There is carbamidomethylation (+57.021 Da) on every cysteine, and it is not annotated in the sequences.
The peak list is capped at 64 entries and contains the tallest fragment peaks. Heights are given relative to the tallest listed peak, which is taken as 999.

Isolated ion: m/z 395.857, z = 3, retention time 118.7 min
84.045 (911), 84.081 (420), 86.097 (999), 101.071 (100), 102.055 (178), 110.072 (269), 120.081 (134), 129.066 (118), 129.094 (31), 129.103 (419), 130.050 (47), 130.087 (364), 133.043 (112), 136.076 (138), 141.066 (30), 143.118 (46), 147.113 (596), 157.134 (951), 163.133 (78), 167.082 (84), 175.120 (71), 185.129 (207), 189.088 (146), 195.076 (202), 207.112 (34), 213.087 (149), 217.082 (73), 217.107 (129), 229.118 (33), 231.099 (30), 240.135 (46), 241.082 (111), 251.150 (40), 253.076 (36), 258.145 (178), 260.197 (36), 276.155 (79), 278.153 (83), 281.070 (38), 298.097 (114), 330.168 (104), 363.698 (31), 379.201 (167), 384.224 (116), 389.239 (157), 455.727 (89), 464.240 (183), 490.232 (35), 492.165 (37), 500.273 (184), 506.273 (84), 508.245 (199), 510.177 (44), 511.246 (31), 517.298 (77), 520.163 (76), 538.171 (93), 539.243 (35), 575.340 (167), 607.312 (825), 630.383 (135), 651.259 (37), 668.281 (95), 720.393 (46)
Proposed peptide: EECHLQLEK
Reliability: very high, 99%
Modifications: only the fixed ones | Molecular formula: C49H80N14O18S | Monoisotopic mass: 1184.5496 Da | Intensity explained: 54% | Cleavages seen: 7 of 8 | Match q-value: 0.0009 | Observed mass: 1184.549 Da
Fragment matches:
84.045	imm(E-H2O)
84.081	imm(K-NH3)
86.097	imm(L/I)
101.071	imm(Q)
102.055	a1
110.072	imm(H)
129.103	y1-H2O
130.087	y1-NH3
133.043	imm(C(cam))
147.113	y1
231.099	a2
241.082	b2-H2O
258.145	y2-H2O
276.155	y2
384.224	y6++
389.239	y3
455.727	y7-NH3++
464.240	y7++
500.273	y4-NH3
517.298	y4
538.171	b4-H2O
539.243	CHLQ internal
630.383	y5
651.259	b5-H2O

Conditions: Conditions of this sample: organism: Helicobacter pylori. Protease for the digest: trypsin.